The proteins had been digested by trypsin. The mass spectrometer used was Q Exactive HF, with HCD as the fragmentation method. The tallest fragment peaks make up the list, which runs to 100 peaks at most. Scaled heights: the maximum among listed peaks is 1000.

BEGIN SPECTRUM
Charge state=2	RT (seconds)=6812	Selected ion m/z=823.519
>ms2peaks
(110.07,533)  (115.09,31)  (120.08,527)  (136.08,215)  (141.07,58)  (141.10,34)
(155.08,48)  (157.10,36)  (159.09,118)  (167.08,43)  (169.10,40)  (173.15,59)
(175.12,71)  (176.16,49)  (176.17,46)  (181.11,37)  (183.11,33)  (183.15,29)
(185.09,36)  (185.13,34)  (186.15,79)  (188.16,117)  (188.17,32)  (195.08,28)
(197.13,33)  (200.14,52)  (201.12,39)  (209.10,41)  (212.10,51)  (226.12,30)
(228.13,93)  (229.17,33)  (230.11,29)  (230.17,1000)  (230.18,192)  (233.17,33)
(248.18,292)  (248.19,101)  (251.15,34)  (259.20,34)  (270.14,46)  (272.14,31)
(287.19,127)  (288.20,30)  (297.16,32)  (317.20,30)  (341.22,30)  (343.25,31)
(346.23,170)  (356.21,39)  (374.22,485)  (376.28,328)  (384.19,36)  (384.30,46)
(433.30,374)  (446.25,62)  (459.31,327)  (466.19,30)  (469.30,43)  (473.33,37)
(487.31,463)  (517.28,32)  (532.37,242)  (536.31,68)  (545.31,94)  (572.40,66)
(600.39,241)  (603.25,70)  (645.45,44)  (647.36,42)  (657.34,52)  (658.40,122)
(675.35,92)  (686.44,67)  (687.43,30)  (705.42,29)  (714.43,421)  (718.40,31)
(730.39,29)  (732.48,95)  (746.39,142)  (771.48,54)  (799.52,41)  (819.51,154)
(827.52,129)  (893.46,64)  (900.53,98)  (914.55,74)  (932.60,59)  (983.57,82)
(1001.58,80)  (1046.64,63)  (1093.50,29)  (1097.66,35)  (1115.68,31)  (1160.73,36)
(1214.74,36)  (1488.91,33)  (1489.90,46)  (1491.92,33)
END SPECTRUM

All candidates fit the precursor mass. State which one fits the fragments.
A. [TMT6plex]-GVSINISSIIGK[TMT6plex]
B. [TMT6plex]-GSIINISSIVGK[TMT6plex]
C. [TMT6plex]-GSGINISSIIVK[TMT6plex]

The answer is B. Looking at matched b and y ions, we get 4 for A, 16 for B and 3 for C.

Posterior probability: 0.99
Annotated peaks: 230.17: whole tag; 374.22: b2; 487.31: b3; 714.43: b5; 433.30: y2; 376.28: y1; 459.31: a3; 532.37: y3; 600.39: b4; 346.23: a2; 819.51: y6; 827.52: b6; 287.19: b1; 732.48: y5; 983.57: b8-18; 1001.58: b8; 914.55: b7; 686.44: a5; 572.40: a4; 1046.64: y8; 932.60: y7; 645.45: y4; 469.30: b3-18; 799.52: a6; 356.21: b2-18; 259.20: a1; 341.22: int. IIN